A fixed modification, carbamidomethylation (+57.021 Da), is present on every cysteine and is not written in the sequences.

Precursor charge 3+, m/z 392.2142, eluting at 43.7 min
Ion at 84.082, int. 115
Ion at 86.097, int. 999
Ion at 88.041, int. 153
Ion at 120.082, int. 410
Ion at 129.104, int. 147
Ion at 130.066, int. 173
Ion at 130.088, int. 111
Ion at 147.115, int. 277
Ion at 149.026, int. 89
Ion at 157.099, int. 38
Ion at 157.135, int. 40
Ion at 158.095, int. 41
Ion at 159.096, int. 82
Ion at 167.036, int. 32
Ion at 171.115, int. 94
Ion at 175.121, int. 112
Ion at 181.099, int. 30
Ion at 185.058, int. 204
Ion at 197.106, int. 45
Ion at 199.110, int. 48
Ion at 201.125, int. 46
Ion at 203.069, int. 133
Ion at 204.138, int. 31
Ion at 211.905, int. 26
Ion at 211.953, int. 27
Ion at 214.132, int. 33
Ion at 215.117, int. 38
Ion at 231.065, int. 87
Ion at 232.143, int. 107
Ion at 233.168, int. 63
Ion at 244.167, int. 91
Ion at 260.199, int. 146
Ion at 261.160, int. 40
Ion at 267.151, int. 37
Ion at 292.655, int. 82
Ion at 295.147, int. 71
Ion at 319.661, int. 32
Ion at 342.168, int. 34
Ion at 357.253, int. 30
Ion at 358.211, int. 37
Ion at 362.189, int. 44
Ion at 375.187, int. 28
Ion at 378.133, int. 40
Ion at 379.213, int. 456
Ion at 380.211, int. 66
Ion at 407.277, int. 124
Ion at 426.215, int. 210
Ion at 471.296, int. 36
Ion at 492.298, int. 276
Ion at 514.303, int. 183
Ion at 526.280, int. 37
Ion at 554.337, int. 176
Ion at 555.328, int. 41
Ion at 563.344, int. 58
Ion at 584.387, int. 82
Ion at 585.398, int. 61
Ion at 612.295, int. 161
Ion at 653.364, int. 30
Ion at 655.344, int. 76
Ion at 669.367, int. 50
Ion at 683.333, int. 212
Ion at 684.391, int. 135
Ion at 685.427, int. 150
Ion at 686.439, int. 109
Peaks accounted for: y1 +R 175.121, y2 +G 232.143, y3 +F 379.213, y4 +I 492.298, b2 +GR 214.132, b4 +PD 426.215, b5 +W 612.295, b6 +A 683.333, b6(2+) 342.168, y1-NH3 158.095, y2-NH3 215.117, y3-NH3 362.189, b2-NH3 197.106, Imm-L/I 86.097, Imm-D 88.041, Imm-F 120.082, Imm-W 159.096
Putative IDs:
1) GRPDWAIFGR (confidence 0.99)
PTMs: none
Formula: C54H79N17O13
Intensity explained: 47%
Backbone bonds with an ion: 7 of 9
Precursor neutral mass: 1173.621 Da
Termini: one end was not made by the enzyme
Residues whose order the peaks leave open: G1-R2, P3-D4

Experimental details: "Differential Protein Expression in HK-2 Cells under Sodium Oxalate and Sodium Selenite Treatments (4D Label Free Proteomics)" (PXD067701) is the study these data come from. The sample was prepared from Homo sapiens. Recorded for this sample: strain: HK-2; material: cells; treatment: sodium oxalate. Protein digestion was performed with trypsin. MS2 spectra: HCD, acquired on Q Exactive.